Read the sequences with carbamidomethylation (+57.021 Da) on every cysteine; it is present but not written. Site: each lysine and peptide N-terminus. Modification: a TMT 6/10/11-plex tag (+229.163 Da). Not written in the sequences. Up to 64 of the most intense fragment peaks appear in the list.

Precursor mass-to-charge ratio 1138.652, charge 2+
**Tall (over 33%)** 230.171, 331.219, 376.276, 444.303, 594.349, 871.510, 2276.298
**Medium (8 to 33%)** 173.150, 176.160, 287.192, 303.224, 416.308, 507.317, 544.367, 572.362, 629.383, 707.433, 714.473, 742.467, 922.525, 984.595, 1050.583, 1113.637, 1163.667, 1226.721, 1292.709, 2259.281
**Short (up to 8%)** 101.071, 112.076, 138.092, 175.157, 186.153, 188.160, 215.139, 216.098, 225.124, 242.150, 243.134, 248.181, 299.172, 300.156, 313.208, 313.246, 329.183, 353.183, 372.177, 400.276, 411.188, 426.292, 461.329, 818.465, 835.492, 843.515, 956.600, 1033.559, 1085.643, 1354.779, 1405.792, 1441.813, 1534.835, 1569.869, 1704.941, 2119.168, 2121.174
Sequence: TLQGLEIELQSQLSMK (80%); alternatively TIQGLEIELQSQLSMK (15%)
I/L variants: identical fragment masses.
Observed mass: 2275.289 Da
Annotation (top candidate): y1 +K (376.276), y2 +M (507.317), y3 +S (594.349), y4 +L (707.433), y5 +Q (835.492), y6 +S (922.525), y7 +Q (1050.583), y8 +L (1163.667), y9 +E (1292.709), y10 +I (1405.792), y11 +E (1534.835), y13 +GL (1704.941), b1 +T (331.219), b2 +L (444.303), b3 +Q (572.362), b4 +G (629.383), b5 +L (742.467), b6 +E (871.510), b7 +I (984.595), b8 +E (1113.637), b9 +L (1226.721), b10 +Q (1354.779), b11 +S (1441.813), b12 +Q (1569.869), y5-NH3 (818.465), y7-NH3 (1033.559), b2-H2O (426.292), a1 (303.224), a2 (416.308), a3 (544.367), a5 (714.473), a6 (843.515), a7 (956.600), a8 (1085.643), precursor (2276.298), internal-LE-CO (215.139), internal-QS (216.098), internal-LE-H2O (225.124), internal-LQ (242.150), internal-LE (243.134), internal-LQG (299.172), internal-GLE (300.156), internal-LQS (329.183), internal-EIE (372.177), imm Q (101.071), cleaved tag (230.171)

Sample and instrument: The sample is from Homo sapiens. Recorded for this sample: strain: iPSC line with NKX2-1 GFP and SFTPC tdTomato reporters; material: iPSC-derived alveolar epithelial type 2 cells; genotype: doxycycline-inducible KRAS G12D in AAVS1; extract: whole proteome; tmt mix: doxycycline vs vehicle. Cleaved with trypsin. Measured on Q Exactive HF-X. Fragments with a clear isotope pattern were recalculated as singly charged ions.